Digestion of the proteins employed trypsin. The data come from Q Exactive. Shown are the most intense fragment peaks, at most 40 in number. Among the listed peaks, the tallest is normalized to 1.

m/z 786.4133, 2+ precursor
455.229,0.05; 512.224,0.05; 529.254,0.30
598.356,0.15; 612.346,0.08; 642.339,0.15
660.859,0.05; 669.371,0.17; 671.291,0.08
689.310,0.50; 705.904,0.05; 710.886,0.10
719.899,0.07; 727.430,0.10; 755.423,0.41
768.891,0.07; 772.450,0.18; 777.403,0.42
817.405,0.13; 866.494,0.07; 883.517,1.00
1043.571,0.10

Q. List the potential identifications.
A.
#1 RWADIIKPGSVNTD, 0.99

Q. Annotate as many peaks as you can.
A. {"689.310": "y7", "817.405": "y8", "1043.571": "y10", "529.254": "b4", "642.339": "b5", "755.423": "b6", "883.517": "b7", "612.346": "b11 2+", "669.371": "b12 2+", "719.899": "b13 2+", "671.291": "y7-H2O", "512.224": "b4-NH3", "866.494": "b7-NH3", "660.859": "b12-NH3 2+", "710.886": "b13-H2O 2+", "727.430": "a6", "777.403": "p-H2O 2+", "455.229": "internal-PGSVN"}

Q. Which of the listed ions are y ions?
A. y7, y8 and y10.